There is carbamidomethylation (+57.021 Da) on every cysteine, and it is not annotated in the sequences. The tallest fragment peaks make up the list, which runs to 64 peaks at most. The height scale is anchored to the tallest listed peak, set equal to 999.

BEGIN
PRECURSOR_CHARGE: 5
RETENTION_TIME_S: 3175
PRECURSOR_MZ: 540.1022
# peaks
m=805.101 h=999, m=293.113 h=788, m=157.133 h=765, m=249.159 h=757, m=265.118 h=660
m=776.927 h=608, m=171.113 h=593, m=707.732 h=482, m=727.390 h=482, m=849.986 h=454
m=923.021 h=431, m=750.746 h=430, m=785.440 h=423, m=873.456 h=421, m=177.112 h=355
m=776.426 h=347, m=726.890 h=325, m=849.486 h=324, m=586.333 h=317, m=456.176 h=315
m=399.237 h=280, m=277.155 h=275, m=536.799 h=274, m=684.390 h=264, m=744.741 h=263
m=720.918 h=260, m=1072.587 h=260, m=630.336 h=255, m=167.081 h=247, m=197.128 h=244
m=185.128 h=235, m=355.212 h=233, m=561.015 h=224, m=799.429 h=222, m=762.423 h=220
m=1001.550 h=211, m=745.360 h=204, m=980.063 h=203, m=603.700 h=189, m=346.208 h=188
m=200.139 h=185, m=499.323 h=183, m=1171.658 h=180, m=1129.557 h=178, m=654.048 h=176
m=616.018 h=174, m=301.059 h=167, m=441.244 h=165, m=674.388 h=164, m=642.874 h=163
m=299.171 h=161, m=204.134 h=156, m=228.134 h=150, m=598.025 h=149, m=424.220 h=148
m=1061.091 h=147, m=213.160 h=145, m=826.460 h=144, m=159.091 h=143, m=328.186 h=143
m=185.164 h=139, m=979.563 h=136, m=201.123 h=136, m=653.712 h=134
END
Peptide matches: {"VAIYEYLFKEGVIVAKKDFHAQK": "99%"}
Chemical formula: C129H198N30O33
Error: +0.3 ppm
Cleavages seen: 17 of 22
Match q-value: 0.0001
Precursor neutral mass: 2695.475 Da
Annotated peaks:
- 346.21: y3
- 630.34: y5
- 745.36: y6
- 873.46: y7
- 1001.55: y8
- 1072.59: y9
- 536.80: y9++
- 1171.66: y10
- 586.33: y10++
- 642.87: y11++
- 720.92: y13++
- 785.44: y14++
- 849.49: y15++
- 923.02: y16++
- 979.56: y17++
- 1061.09: y18++
- 707.73: y18+++
- 750.75: y19+++
- 805.10: y20+++
- 171.11: b2
- 776.93: y14-NH3++
- 157.13: internal AI-CO
- 185.13: internal AI
- 185.16: internal VI-CO
- 200.14: internal AK
- 213.16: internal VI
- 249.16: internal IY-CO
- 265.12: internal YE-CO
- 277.16: internal IY
- 293.11: internal YE
- 424.22: internal YLF
- 456.18: internal YEY
- 849.99: y15++ isotope
- 980.06: y17++ isotope

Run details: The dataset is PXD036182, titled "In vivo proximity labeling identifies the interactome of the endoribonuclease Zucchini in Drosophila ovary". The biological material was derived from Drosophila melanogaster. The sample: material: ovary; genotype: transgenic Zucchini-TurboID; treatment: bait: Zucchini-TurboID; extract: streptavidin-enriched biotinylated peptides. The peptides come from proteins digested with trypsin. Fragmentation: HCD; instrument: Orbitrap Eclipse.